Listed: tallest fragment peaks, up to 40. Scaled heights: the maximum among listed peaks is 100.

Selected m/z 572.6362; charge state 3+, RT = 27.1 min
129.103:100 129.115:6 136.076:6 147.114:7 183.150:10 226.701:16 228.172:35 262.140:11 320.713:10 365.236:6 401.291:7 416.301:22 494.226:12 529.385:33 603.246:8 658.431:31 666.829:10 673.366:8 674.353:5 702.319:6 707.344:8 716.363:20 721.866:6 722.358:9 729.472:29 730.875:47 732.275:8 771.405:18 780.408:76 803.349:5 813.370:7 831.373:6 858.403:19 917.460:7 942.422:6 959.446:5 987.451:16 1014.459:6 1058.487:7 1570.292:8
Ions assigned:
147.114,y1 +K
416.301,y3 +IR
529.385,y4 +I
658.431,y5 +E
729.472,y6 +A
365.236,y6^2
673.366,y11^2
730.875,y12^2 +D
780.408,y13^2 +V
858.403,b7
987.451,b8 +E
494.226,b8^2
1058.487,b9 +A
707.344,b12^2 +EII
320.713,y5-18^2
721.866,y12-18^2
722.358,y12-17^2
771.405,y13-18^2
129.103,a1
228.172,a2
959.446,a8
129.115,imm R
Proposed peptide: (+57.02)-VVDRDSEEAEIIRK 85%
Elemental formula: C71H122N22O27; Bond coverage: 10 of 13; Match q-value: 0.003; Taxon: Homo sapiens; Measured neutral mass: 1714.887 Da

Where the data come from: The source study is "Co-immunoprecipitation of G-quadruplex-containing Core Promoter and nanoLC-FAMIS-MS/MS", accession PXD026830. Material from Homo sapiens was analysed. The study asks how G-quadruplex structures in core promoter DNA influence transcription by identifying nuclear proteins that bind a biotin-labeled G4-forming core promoter DNA. Pull-downs with HEK293T nuclear extract were done with or without the G4-stabilizing ligand TMPyP4 (20 µM). Sample conditions: strain: HEK293T; material: nuclear extract; extract: pull-down with biotinylated G4-containing core promoter DNA; treatment: vehicle (DMSO). Proteolysis was carried out with trypsin. Mass spectrometer Orbitrap Exploris 480, fragmentation HCD.